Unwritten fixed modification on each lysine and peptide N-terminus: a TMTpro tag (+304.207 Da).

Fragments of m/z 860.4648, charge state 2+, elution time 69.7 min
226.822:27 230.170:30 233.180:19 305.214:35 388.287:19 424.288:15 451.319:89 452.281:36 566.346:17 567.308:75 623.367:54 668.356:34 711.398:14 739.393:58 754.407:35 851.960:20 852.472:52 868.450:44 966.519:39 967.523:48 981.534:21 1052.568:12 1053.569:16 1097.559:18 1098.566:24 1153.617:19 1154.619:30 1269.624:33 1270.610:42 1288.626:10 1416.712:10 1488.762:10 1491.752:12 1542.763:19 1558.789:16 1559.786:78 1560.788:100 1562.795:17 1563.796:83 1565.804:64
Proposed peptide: FDTALNMGDK 0.99
Formula: C63[13C]14H124N14[15N]4O23S
Matched intensity: 49%
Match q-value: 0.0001
Source protein: Glutamine synthetase (glnA, Q6MR33)
Residues: 225-234
Stretches of unproven order: none
Peak assignments: y1 451.32, y2 566.35, y3 623.37, y4 754.41, y5 868.45, y6 981.53, y7 1052.57, y8 1153.62, b1 452.28, b2 567.31, b3 668.36, b4 739.39, b5 852.47, b6 966.52, b7 1097.56, a1 424.29, a4 711.40, whole tag 305.21, b7 iso1 1098.57

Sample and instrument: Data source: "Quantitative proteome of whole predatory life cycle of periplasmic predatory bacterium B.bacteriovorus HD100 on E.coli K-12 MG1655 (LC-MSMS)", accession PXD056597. The sample was sourced from Bdellovibrio bacteriovorus HD100. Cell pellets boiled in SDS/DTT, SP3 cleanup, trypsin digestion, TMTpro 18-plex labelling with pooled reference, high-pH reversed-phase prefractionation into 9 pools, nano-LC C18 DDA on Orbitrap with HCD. Experimental condition: strain: HD100 and K-12 MG1655; material: cell pellet; genotype: wild type; medium: Ca/HEPES buffer. Peptides were generated by digestion with trypsin. Data were collected on Orbitrap Fusion Lumos.